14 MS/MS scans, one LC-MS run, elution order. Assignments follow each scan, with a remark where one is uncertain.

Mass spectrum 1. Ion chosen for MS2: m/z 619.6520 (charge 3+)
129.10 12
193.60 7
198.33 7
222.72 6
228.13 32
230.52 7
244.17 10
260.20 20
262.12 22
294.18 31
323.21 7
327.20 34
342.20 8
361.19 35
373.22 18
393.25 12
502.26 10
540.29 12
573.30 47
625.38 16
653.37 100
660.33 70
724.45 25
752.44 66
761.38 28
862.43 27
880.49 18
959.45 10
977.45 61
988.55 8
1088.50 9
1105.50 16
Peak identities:
y3 +TPR: 373.22
y4 +E: 502.26
y5 +A: 573.30
y6 +S: 660.33
y7 +T: 761.38
y8 +T: 862.43
y9 +D: 977.45
y10 +Q: 1105.50
b5: 540.29
b6 +L: 653.37
b7 +V: 752.44
b8 +Q: 880.49
y9-H2O: 959.45
y10-NH3: 1088.50
a6: 625.38
a7: 724.45
internal VQ: 228.13
Best hit: QRPASLVQDTTSAETPR
Confidence: 0.99
Formula: C76H129N25O29
Species: Rattus norvegicus
Precursor neutral mass: 1855.934 Da

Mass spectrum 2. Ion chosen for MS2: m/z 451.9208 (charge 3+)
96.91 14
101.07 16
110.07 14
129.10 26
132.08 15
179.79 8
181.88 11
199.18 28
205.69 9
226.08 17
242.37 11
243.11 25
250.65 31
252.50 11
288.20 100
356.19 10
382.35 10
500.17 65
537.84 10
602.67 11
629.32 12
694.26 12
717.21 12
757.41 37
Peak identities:
y2 +LR: 288.20
y4²⁺ +PD: 250.65
y5 +E: 629.32
y6 +K: 757.41
b2 +NQ: 243.11
b3 +L: 356.19
b2-NH3: 226.08
immonium Q: 101.07
Best hit: NQLLQKEPDLR
Confidence: 0.99
Formula: C58H100N18O19
Species: Rattus norvegicus
Precursor neutral mass: 1352.741 Da

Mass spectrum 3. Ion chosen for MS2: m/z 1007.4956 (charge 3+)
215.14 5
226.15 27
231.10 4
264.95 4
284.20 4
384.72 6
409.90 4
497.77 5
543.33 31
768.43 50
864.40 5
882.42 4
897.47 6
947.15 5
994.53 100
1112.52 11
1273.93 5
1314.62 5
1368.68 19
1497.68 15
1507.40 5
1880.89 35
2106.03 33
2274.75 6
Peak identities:
y5: 543.33
y7 +PQ: 768.43
y7²⁺: 384.72
y8 +E: 897.47
y9 +P: 994.53
y9²⁺: 497.77
y13: 1368.68
y19: 1880.89
y21 +PK: 2106.03
b3 +LGL: 284.20
internal PK: 226.15
internal TE: 231.10
Best hit: LGLTEQASDPKPGASAEGSTEPEPQPLTGR
Confidence: 0.90
Formula: C127H206N36O49
Species: Rattus norvegicus
Precursor neutral mass: 3019.465 Da

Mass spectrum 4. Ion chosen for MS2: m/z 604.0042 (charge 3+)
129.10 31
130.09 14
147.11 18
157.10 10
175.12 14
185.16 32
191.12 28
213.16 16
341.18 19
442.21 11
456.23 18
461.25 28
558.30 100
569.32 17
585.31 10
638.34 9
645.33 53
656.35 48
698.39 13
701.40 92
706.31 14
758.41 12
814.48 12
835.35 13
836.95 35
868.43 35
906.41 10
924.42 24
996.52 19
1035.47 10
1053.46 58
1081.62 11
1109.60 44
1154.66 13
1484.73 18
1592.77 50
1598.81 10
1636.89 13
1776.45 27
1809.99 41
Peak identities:
y1 +K: 147.11
y6: 701.40
y7 +I: 814.48
y10 +PDK: 1154.66
b4: 456.23
b5 +I: 569.32
b6 +S: 656.35
b8 +PD: 868.43
b9 +K: 996.52
b10 +I: 1109.60
y1-H2O: 129.10
y1-NH3: 130.09
b6-H2O: 638.34
parent: 1809.99
internal PDK: 341.18
internal PWSA: 442.21
Best hit: GRQNISPDKIPWSALK
Confidence: 0.90
Formula: C81H132N24O23
Species: Rattus norvegicus
Precursor neutral mass: 1808.991 Da
Looks chimeric with: AFTGREFDELSPSAQR [z=3] - y1 175.12, y4 461.25, y5 558.30, y6 645.33, y7 758.41, b8 924.42, b9 1053.46, y14 1592.77

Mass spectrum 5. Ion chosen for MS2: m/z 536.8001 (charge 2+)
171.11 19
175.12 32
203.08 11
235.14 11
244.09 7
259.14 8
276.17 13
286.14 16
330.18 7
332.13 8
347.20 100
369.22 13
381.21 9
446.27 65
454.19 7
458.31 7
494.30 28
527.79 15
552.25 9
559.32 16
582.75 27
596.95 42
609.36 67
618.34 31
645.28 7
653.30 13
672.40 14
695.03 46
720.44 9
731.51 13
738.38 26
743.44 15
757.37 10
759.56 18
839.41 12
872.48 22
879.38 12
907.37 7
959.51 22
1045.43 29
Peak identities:
y1 +R: 175.12
y4 +AVL: 458.31
y5 +C[Carbamidomethyl]: 618.34
y9: 959.51
b2 +LG: 171.11
parent-H2O²⁺: 527.79
Best hit: LGGNIC[Carbamidomethyl]AVLR
Confidence: 0.90
Formula: C45H81N15O13S
Species: Rattus norvegicus
Precursor neutral mass: 1071.586 Da
Looks chimeric with: VADPDHDHTGFLTEYVATR [z=4] - y2 276.17, b3 286.14, y3 347.20, y4 446.27, y6 738.38, b10 1045.43

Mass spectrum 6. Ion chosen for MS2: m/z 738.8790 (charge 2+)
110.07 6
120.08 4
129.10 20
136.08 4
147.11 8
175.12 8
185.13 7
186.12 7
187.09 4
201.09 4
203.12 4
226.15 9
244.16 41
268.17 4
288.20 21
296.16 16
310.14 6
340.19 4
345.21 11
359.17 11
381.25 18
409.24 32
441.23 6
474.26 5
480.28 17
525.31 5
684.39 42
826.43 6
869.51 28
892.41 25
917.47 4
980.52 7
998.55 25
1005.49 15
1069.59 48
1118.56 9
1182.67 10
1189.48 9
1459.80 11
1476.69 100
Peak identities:
y1 +R: 175.12
y9: 892.41
y10 +L: 1005.49
b3 +MVQ: 359.17
b8-NH3: 826.43
a2: 203.12
Best hit: MVQLLGSNLSSGDR
Confidence: 0.90
Formula: C60H105N19O22S
Species: Rattus norvegicus
Precursor neutral mass: 1475.743 Da

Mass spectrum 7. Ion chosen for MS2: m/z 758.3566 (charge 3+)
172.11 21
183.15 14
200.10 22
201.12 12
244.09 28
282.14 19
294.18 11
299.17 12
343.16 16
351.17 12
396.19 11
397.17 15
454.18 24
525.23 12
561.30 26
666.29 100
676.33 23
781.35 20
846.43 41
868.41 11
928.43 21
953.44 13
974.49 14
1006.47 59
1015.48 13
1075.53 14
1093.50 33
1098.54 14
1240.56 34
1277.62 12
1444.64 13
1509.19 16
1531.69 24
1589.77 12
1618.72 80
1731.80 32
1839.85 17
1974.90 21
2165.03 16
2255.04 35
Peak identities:
y2 +FK: 294.18
y5 +PDC[Carbamidomethyl]: 666.29
y8 +PKD: 1006.47
y9 +S: 1093.50
y10 +F: 1240.56
y12 +GF: 1444.64
y13 +S: 1531.69
y14 +S: 1618.72
y15 +I: 1731.80
y17 +DQ: 1974.90
b2 +QA: 200.10
b3 +V: 299.17
b3-NH3: 282.14
b4-H2O: 396.19
b4-NH3: 397.17
b5-NH3: 525.23
b9-H2O: 868.41
b10-H2O: 1015.48
b15-H2O: 1589.77
a2: 172.11
internal IS: 201.12
internal DQ: 244.09
internal VDQ: 343.16
Best hit: QAVDQISSGFFSPKDPDC[Carbamidomethyl]FK
Confidence: 0.99
Formula: C101H149N25O33S
Species: Rattus norvegicus
Precursor neutral mass: 2272.048 Da

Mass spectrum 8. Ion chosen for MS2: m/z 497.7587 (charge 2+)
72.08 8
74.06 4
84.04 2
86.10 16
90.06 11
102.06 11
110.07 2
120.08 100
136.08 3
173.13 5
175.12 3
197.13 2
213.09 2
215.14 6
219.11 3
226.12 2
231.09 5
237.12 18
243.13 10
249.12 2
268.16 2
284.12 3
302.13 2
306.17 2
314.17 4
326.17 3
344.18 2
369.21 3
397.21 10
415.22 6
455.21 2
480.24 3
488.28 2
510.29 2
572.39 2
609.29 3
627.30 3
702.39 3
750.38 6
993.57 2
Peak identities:
y1 +A: 90.06
y2 +F: 237.12
b2 +LE: 243.13
b3 +A: 314.17
b4 +T: 415.22
y2-H2O: 219.11
b4-H2O: 397.21
b5-H2O: 510.29
a2: 215.14
internal EAT-H2O: 284.12
internal EAT: 302.13
internal ITE-H2O: 326.17
internal ITE: 344.18
immonium T: 74.06
immonium E-H2O: 84.04
immonium L/I: 86.10
immonium E: 102.06
immonium F: 120.08
Best hit: LEATITEFA
Confidence: 0.99
Formula: C45H71N9O16
Precursor neutral mass: 993.503 Da

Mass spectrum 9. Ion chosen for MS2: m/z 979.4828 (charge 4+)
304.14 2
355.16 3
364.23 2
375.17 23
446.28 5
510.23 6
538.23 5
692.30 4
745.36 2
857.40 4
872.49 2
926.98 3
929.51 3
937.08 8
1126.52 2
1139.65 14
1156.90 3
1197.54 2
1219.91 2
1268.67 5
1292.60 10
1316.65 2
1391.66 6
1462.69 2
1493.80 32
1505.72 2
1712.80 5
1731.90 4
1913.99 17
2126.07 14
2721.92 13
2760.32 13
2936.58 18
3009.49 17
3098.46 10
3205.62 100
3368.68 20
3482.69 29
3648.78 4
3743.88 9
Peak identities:
y3 +WLK: 446.28
y7: 872.49
y8 +G: 929.51
y10 +PL: 1139.65
y11 +E: 1268.67
y13 +PQ: 1493.80
y17: 1913.99
y19 +PD: 2126.07
y27: 3009.49
y29 +PV: 3205.62
y30 +Y: 3368.68
y31 +N: 3482.69
b6-H2O: 692.30
internal PQE: 355.16
internal PYN: 375.17
internal PYNY: 538.23
Best hit: ATPYNYPVPVRDNGNMPDVPSHPQEPLGPSLEWLK
Confidence: 0.45
Close rivals: ATPYNYPVPVRDNGNMPDVPSHPQEPLGPSLEWIK - 0.45
The sequence fits with Ile and with Leu.
Precursor neutral mass: 3913.902 Da

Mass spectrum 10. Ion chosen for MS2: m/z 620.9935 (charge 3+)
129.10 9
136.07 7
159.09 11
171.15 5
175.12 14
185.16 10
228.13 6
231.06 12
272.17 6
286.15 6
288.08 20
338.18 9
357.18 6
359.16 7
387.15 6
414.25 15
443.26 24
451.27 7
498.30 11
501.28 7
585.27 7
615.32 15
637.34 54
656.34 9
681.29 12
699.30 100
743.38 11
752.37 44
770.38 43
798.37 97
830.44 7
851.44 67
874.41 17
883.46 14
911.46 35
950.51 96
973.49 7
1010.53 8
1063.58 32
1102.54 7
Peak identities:
y1 +R: 175.12
y2 +Y: 338.18
y3 +L: 451.27
y4 +W: 637.34
y5 +D: 752.37
y6 +V: 851.44
y7 +V: 950.51
y8 +I: 1063.58
b2 +RE: 286.15
b5 +PDS: 585.27
b6 +N: 699.30
b7 +V: 798.37
b8 +I: 911.46
b9 +V: 1010.53
b6-H2O: 681.29
a7: 770.38
a8: 883.46
parent-NH3³⁺: 615.32
immonium Y: 136.07
immonium W: 159.09
Best hit: REPDSNVIVVDWLYR
Confidence: 0.99
Formula: C84H129N23O25
Species: Rattus norvegicus
Precursor neutral mass: 1859.959 Da

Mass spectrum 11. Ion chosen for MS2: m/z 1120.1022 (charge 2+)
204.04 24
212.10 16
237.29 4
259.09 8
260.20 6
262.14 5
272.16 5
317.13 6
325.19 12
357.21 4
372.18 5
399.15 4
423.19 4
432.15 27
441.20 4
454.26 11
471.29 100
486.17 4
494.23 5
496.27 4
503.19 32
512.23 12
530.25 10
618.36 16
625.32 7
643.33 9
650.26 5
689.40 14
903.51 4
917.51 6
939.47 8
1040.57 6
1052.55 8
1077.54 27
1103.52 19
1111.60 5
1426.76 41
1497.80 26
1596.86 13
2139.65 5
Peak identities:
y2 +DK: 262.14
y8: 903.51
y9 +H: 1040.57
y10 +A: 1111.60
y13 +PAF: 1426.76
y14 +A: 1497.80
y15 +V: 1596.86
b2 +EE: 259.09
b3 +L: 372.18
b5 +SA: 530.25
b6 +L: 643.33
y3-H2O: 357.21
b4-H2O: 441.20
b5-H2O: 512.23
b6-H2O: 625.32
internal LSA: 272.16
Best hit: EELSALVAPAFAHTSQVLIDK
Confidence: 0.99
Formula: C101H163N25O32
Species: Rattus norvegicus
Precursor neutral mass: 2238.190 Da

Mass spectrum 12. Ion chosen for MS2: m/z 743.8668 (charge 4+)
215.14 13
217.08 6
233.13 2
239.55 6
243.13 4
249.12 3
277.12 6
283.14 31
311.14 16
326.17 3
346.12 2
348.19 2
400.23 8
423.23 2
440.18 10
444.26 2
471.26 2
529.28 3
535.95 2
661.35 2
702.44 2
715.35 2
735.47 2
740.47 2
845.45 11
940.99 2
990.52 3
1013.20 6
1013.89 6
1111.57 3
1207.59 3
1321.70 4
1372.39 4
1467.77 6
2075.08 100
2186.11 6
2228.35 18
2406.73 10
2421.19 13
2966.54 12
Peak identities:
y3 +PQR: 400.23
y4 +E: 529.28
y7 +TSK: 845.45
y7²⁺: 423.23
y12: 1467.77
y15²⁺ +YIH: 940.99
y17 +PP: 2075.08
b2 +YF: 311.14
b3 +E: 440.18
y18-H2O: 2186.11
a2: 283.14
internal IT: 215.14
internal TD: 217.08
internal EI: 243.13
internal TF: 249.12
internal FE: 277.12
internal TDE: 346.12
internal PPYI: 471.26
Best hit: YFEITDEPPYIHFLNTFTSKEPQR
Confidence: 0.90
Formula: C139H198N32O41
Species: Rattus norvegicus
Precursor neutral mass: 2971.438 Da

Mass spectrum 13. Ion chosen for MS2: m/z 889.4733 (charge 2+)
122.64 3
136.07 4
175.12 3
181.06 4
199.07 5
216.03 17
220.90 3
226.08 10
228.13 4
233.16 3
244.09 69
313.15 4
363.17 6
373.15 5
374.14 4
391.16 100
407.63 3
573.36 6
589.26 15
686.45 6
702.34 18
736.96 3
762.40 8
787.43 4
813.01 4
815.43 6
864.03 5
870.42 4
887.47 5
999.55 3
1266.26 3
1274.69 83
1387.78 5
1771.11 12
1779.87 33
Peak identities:
y5: 573.36
y6 +I: 686.45
y11: 1274.69
y12 +I: 1387.78
b2 +NE: 244.09
b3 +F: 391.16
b6 +IPT: 702.34
b2-H2O: 226.08
b3-H2O: 373.15
b3-NH3: 374.14
a3: 363.17
internal PTN: 313.15
internal PTNFE: 589.26
Best hit: NEFIPTNFEILALEK
Confidence: 0.90
Formula: C83H128N18O25
Species: Rattus norvegicus
Precursor neutral mass: 1776.932 Da

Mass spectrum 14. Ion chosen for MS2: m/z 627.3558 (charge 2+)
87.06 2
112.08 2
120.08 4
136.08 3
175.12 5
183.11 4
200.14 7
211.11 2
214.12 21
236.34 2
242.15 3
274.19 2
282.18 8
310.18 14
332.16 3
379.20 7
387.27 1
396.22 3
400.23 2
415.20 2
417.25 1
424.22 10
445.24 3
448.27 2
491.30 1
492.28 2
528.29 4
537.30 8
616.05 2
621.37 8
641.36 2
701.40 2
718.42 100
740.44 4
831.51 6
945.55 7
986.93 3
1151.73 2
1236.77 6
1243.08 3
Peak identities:
y1 +R: 175.12
y3 +PQ: 400.23
y5 +GA: 528.29
y6 +L: 641.36
y7 +V: 740.44
b3 +[Acetyl]-MLQ: 415.20
Best hit: [Acetyl]-MLQVVLGAPQR
Confidence: 0.90
Formula: C55H96N16O15S
Species: Rattus norvegicus
Precursor neutral mass: 1252.697 Da

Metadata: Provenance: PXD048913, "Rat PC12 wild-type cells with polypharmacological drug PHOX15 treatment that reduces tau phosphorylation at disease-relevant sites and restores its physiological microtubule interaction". The biological source of the sample is Rattus norvegicus. The peptides come from proteins digested with trypsin. Which instrument? Q Exactive.